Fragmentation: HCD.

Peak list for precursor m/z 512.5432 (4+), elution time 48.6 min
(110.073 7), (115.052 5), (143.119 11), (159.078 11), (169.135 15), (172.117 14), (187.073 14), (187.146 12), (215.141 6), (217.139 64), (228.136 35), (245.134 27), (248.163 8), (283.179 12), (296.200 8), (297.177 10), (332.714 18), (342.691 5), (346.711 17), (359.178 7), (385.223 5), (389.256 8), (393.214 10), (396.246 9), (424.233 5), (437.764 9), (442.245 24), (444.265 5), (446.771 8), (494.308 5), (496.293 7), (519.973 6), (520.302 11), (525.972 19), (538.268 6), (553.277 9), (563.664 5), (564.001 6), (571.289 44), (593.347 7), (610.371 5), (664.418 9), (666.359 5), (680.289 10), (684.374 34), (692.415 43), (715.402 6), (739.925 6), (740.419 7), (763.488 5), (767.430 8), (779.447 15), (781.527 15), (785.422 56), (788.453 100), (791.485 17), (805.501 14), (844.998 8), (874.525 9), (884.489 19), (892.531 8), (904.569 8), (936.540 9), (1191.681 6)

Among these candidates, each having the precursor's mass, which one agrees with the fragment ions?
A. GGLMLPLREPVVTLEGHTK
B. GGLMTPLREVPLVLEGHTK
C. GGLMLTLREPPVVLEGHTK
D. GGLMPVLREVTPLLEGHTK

Choice A, GGLMLPLREPVVTLEGHTK.

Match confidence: 0.99
Matched peaks: y14^2+ = 788.453, int. LM-CO = 217.139, y7 = 785.422, y5 = 571.289, int. PLREPV = 692.415, b3 = 228.136, y6 = 684.374, int. LM = 245.134, y4 = 442.245, y14^3+ = 525.972, y8 = 884.489, y14-H2O^2+ = 779.447, int. EG = 187.073, int. TL-CO = 187.146, int. EG-CO = 159.078, y7^2+ = 393.214, y5-H2O = 553.277, y15^2+ = 844.998, y2 = 248.163, int. PVV = 296.200, int. PLRE = 496.293, int. PLREP = 593.347, b4 = 359.178, immonium H = 110.073, y13^2+ isotope = 740.419, y15^3+ isotope = 564.001, y13^2+ = 739.925, int. TL = 215.141, b2 = 115.052, y6-H2O = 666.359, y15^3+ = 563.664, y4-H2O = 424.233, y3 = 385.223, y6^2+ = 342.691